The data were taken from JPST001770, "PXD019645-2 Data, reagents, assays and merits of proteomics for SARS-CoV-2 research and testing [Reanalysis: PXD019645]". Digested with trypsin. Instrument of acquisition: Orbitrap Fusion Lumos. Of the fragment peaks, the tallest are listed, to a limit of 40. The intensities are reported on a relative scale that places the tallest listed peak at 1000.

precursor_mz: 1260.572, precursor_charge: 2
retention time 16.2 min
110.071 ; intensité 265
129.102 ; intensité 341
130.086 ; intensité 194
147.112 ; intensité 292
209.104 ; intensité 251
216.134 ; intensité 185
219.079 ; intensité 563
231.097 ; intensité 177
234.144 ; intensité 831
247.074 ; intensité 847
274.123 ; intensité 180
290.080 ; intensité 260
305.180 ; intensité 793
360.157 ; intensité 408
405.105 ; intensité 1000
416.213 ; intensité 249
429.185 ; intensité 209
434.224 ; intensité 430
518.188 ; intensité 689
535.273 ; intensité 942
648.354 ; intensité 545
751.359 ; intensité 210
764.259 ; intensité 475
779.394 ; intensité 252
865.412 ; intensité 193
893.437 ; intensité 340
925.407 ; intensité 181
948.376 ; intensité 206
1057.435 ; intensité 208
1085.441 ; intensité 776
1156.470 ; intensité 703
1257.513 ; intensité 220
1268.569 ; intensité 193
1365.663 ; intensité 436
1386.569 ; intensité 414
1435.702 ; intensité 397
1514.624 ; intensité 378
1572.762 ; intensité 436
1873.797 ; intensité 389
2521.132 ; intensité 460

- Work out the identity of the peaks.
  * 110.071 = imm. H
* 129.102 = y1-H2O
* 130.086 = y1-NH3
* 147.112 = y1
* 209.104 = internal AH
* 216.134 = y2-H2O
* 219.079 = a2
* 231.097 = internal TE
* 234.144 = y2
* 247.074 = b2
* 274.123 = internal LC[Carbamidomethyl]
* 290.080 = internal C[Carbamidomethyl]E
* 305.180 = y3
* 360.157 = b3
* 405.105 = internal C[Carbamidomethyl]ED
* 416.213 = y4-H2O
* 434.224 = y4
* 518.188 = internal LC[Carbamidomethyl]ED
* 535.273 = y5
* 648.354 = y6
* 764.259 = b6
* 779.394 = y7
* 893.437 = y8
* 948.376 = b8
* 1057.435 = a9
* 1085.441 = b9
* 1156.470 = b10
* 1257.513 = b11
* 1386.569 = b12
* 1435.702 = y13
* 1514.624 = b13
* 1572.762 = y14

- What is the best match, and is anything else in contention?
  DMLC[Carbamidomethyl]EDLAHATEQLNMLTEASK
Match confidence: 0.99

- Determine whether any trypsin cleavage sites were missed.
  No site was missed.

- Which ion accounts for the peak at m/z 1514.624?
  Assignment for m/z 1514.624: b13, i.e. the first 13 residues (DMLCEDLAHATEQ), charge 1+.